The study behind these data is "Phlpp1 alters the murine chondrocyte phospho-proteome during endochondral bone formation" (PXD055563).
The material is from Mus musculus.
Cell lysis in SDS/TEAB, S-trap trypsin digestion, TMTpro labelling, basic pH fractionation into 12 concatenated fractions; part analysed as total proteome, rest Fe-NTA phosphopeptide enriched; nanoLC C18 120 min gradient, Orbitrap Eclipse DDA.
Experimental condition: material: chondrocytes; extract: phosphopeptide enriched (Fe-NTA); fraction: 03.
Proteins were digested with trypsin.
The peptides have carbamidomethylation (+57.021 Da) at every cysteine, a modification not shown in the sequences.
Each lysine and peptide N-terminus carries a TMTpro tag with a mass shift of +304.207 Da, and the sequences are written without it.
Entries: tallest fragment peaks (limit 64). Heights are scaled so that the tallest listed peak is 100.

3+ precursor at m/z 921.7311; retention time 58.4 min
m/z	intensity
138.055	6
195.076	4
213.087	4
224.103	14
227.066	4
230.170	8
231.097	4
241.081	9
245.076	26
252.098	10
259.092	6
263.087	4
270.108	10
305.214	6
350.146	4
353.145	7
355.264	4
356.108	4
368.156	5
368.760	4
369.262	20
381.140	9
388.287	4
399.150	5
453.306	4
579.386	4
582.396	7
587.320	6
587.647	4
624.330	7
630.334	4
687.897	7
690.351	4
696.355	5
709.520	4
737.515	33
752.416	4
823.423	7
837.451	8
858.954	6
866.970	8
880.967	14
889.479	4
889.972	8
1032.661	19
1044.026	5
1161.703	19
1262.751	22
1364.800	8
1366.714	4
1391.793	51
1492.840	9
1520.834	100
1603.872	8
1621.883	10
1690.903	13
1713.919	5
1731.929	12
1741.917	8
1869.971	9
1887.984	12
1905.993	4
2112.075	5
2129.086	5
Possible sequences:
  KPAQET(ph)EETSSQES(ph)AEED: 75%
  KPAQET(ph)EETSS(ph)QESAEED: 5%
  another sequence or form: 20%
Marked peaks under the best match:
- y2-H2O, 245.076
- y2, 263.087
- tag ion, 305.214
- b1++, 369.262
- b3++, 453.306
- b7-H3PO4++, 687.897
- a1, 709.520
- b1, 737.515
- b8-H3PO4++, 752.416
- b11-H3PO4++, 889.972